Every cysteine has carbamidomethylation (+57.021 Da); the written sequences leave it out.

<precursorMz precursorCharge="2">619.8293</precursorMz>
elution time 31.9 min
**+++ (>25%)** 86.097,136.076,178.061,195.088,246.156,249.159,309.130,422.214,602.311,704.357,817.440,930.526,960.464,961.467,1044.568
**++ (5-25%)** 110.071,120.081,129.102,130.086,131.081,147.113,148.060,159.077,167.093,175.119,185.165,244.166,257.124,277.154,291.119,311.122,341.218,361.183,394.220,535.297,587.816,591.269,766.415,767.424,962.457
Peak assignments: 175.12 is y1 +R | 246.16 is y2 +A | 361.18 is y3 +D | 591.27 is y5 +TE | 704.36 is y6 +L | 817.44 is y7 +L | 930.53 is y8 +I | 1044.57 is y9 +N | 195.09 is b2 +GH | 309.13 is b3 +N | 422.21 is b4 +I | 535.30 is b5 +L | 291.12 is b3-H2O | 167.09 is a2 | 394.22 is a4 | 341.22 is NIL internal | 86.10 is Imm-L/I | 110.07 is Imm-H
Candidate: GHNILLTEDAR (99%)
Mods: none
Elemental formula: C52H87N17O18
Mass error: +2.1 ppm
Matched intensity: 57%
Stretches of unproven order: G1-H2, T7-E8

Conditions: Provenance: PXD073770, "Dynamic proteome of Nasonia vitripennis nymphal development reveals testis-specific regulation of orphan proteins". The origin of the sample is Nasonia vitripennis. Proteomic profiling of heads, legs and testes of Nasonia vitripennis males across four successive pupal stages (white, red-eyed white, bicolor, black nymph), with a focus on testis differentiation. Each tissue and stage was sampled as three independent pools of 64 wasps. Proteolytic enzyme: trypsin. Data acquired on Q Exactive HF.